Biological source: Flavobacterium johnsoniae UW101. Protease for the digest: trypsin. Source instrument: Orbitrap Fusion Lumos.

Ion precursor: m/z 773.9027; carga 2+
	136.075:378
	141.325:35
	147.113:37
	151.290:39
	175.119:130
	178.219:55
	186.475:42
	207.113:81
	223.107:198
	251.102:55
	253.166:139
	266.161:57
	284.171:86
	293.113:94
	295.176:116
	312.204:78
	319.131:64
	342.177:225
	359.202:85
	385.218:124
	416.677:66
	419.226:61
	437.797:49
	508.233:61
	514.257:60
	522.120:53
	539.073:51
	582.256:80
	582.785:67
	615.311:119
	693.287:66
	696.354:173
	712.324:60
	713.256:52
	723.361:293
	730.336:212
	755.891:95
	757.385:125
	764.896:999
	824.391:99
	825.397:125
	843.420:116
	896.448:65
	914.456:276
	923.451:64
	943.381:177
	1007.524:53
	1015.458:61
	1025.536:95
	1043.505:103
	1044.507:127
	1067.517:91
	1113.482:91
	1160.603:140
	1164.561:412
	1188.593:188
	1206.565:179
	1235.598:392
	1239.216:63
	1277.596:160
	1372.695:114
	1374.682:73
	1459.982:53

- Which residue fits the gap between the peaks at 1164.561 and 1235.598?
  The step is 71.037; alanine (A) has residue mass 71.037 and matches it.

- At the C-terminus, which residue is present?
  R, arginine.

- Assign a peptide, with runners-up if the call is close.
  1) (+42.01)-LRAPGSVGASSYPSR - fairly high, 85%

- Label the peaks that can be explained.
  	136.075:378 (Y immonium)
	141.325:35 (?)
	147.113:37 (?)
	151.290:39 (?)
	175.119:130 (y1)
	178.219:55 (?)
	186.475:42 (?)
	207.113:81 (?)
	223.107:198 (internal SY-CO)
	251.102:55 (internal SY)
	253.166:139 (?)
	266.161:57 (?)
	284.171:86 (?)
	293.113:94 (?)
	295.176:116 (b2-NH3)
	312.204:78 (b2)
	319.131:64 (?)
	342.177:225 (y3-NH3)
	359.202:85 (y3)
	385.218:124 (?)
	416.677:66 (?)
	419.226:61 (?)
	437.797:49 (?)
	508.233:61 (?)
	514.257:60 (?)
	522.120:53 (?)
	539.073:51 (?)
	582.256:80 (?)
	582.785:67 (y12 2+)
	615.311:119 (?)
	693.287:66 (?)
	696.354:173 (y14 2+)
	712.324:60 (?)
	713.256:52 (?)
	723.361:293 (?)
	730.336:212 (?)
	755.891:95 (?)
	757.385:125 (?)
	764.896:999 (precursor-H2O 2+)
	824.391:99 (y8)
	825.397:125 (?)
	843.420:116 (?)
	896.448:65 (?)
	914.456:276 (?)
	923.451:64 (y9)
	943.381:177 (?)
	1007.524:53 (b11-H2O)
	1015.458:61 (?)
	1025.536:95 (b11)
	1043.505:103 (?)
	1044.507:127 (?)
	1067.517:91 (y11)
	1113.482:91 (?)
	1160.603:140 (a12)
	1164.561:412 (y12)
	1188.593:188 (b12)
	1206.565:179 (?)
	1235.598:392 (y13)
	1239.216:63 (?)
	1277.596:160 (?)
	1372.695:114 (b14)
	1374.682:73 (y14-NH3)
	1459.982:53 (?)

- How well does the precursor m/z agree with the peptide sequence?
  Compared with the calculated m/z (773.9023), the error amounts to +0.6 ppm.

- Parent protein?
  Large ribosomal subunit protein uL3 (rplC, A5FMY1), residues 140 to 154.

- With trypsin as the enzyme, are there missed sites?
  1 found, after R2.

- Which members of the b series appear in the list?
  b2, b11, b12 and b14.